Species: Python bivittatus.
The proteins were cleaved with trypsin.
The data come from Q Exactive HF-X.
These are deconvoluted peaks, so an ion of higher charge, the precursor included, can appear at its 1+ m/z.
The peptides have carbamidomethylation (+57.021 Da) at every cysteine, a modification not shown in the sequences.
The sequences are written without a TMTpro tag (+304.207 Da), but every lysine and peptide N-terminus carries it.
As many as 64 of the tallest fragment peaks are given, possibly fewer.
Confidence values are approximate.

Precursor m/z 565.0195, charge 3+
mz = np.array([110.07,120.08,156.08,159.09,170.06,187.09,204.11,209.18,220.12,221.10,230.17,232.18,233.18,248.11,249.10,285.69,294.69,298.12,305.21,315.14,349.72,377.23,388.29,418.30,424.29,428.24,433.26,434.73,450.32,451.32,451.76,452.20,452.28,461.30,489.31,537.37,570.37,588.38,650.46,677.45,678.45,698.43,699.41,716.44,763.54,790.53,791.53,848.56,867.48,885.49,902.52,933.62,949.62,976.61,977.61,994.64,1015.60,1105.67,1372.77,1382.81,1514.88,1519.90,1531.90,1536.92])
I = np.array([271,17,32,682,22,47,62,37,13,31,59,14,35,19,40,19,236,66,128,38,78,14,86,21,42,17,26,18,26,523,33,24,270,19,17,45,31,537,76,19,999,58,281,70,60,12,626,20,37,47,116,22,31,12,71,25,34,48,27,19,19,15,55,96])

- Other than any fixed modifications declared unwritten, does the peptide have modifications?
  No, none.

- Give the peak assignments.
  451.32	y1 +K
588.38	y2 +H
294.69	y2 2+
716.44	y3 +Q
902.52	y4 +W
451.76	y4 2+
1015.60	y5 +I
452.28	b1 +F
678.45	b3 +LL
791.53	b4 +I
977.61	b5 +W
1105.67	b6 +Q
570.37	y2-H2O
698.43	y3-H2O
699.41	y3-NH3
885.49	y4-NH3
424.29	a1
537.37	a2
650.46	a3
763.54	a4
949.62	a5
315.14	internal WQ
452.20	internal WQH
110.07	imm H
120.08	imm F
159.09	imm W
305.21	intact tag

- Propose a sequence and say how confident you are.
  FLLIWQHK
How sure: firm, 99%
Alternatives: none

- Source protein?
  E3 ubiquitin-protein ligase UBR4 (UBR4, A0A9F5IM08), residues 657 to 664.

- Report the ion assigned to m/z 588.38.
  m/z 588.38: y2, the last 2 residues (HK), charge 1+.

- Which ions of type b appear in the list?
  b1, b3, b4, b5 and b6.

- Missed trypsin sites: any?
  No missed sites.